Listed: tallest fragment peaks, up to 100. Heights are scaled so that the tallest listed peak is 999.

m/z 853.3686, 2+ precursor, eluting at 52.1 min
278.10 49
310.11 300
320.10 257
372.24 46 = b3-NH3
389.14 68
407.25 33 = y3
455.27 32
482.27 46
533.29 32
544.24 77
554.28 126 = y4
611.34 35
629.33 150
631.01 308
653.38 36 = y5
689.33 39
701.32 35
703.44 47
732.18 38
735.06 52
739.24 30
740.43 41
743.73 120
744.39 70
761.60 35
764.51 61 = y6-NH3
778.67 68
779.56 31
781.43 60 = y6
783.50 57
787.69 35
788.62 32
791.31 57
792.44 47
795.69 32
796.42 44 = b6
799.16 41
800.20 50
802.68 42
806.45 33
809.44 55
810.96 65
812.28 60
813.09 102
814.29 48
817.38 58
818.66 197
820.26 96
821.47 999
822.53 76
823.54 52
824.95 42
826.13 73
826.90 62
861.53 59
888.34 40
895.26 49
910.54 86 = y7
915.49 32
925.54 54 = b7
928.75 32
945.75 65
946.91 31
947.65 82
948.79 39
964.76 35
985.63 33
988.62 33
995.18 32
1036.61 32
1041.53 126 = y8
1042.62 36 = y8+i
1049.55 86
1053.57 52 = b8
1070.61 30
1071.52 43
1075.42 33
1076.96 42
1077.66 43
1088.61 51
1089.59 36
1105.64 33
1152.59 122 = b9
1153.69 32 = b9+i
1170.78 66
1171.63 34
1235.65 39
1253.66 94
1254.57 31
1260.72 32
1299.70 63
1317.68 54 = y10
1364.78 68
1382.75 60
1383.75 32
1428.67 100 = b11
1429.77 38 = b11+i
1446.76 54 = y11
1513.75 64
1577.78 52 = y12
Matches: {"KMEM[+15.9949]EMEQVFEMK": "very high, 98%"}
Modifications: oxidation on M4; Theoretical neutral mass: 1704.7231 Da; Matched intensity: 17%

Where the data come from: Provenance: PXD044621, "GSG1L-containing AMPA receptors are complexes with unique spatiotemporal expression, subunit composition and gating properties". Biological source: Rattus norvegicus. Experimental condition: material: brain membranes; extract: affinity purified protein complexes, in-gel tryptic digest. The proteins had been digested by trypsin. These spectra were measured on LTQ Orbitrap Elite. Fragment tolerance: 0.5 m/z.